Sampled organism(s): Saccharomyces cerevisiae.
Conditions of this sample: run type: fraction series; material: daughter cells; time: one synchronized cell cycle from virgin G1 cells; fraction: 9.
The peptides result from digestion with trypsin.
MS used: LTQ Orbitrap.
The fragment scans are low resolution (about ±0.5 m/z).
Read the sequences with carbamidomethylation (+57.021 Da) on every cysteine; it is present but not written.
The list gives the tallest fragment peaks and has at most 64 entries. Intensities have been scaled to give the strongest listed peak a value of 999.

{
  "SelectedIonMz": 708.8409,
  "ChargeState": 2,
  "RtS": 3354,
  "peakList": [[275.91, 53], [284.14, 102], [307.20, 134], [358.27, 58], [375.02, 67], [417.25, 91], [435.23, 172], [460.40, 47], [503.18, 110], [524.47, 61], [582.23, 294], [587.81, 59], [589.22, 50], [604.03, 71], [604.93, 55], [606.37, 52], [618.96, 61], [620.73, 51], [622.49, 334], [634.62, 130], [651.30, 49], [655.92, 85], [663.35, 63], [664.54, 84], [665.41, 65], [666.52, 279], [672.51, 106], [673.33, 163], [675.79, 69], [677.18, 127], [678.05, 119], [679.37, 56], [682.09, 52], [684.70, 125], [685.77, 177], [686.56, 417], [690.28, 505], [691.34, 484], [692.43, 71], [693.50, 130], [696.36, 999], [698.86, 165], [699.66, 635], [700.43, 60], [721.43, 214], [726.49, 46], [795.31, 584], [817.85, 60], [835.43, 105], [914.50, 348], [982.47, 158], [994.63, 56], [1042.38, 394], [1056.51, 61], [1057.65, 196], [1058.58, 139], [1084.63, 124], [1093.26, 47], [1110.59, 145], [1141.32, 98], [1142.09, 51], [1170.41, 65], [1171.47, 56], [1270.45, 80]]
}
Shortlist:
* DCVQLVNFQCK[Label:13C(6)]: 60%
Annotation:
| m/z | ion |
|---|---|
| 275.91 | b2 |
| 375.02 | b3 |
| 503.18 | b4 |
| 651.30 | y10++ |
| 699.66 | parent-H2O++ |
| 914.50 | y7 |
| 1042.38 | y8 |